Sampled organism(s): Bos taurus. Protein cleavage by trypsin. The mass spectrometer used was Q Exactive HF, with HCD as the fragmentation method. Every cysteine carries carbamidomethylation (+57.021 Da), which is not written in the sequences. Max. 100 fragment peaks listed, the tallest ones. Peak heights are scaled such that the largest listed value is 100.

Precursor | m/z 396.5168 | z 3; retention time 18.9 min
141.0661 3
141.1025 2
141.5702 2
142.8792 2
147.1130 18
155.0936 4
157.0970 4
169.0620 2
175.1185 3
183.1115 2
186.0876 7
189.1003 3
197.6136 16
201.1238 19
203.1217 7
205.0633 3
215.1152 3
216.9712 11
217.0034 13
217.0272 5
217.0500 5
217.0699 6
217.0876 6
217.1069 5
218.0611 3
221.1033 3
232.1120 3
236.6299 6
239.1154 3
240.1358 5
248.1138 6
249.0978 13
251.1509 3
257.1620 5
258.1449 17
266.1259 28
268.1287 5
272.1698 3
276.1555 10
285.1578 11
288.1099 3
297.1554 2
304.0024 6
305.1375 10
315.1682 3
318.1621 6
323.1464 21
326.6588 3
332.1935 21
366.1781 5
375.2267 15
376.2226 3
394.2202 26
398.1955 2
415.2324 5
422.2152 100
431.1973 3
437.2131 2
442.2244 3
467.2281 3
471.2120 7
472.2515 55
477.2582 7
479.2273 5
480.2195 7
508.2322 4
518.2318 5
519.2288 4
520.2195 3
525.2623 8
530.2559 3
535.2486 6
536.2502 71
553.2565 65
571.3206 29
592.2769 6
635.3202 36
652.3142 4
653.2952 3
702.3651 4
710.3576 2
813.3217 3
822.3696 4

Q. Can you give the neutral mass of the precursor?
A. Subtract 1.00728 from the m/z and multiply the result by 3: 1186.529 Da.

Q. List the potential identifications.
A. DIHTEGCVEK 0.99

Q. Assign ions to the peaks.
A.
ion	m/z
y1	147.1130
a2	201.1238
y2-H2O	258.1449
y4++	268.1287
y2	276.1555
b3	366.1781
y3	375.2267
b4	467.2281
y8-H2O++	471.2120
y8++	480.2195
y4-NH3	518.2318
y4	535.2486
y5	592.2769
b6	653.2952
b7	813.3217
y7	822.3696

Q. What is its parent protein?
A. CD63 antigen (CD63, Q9XSK2), residues 184 to 193.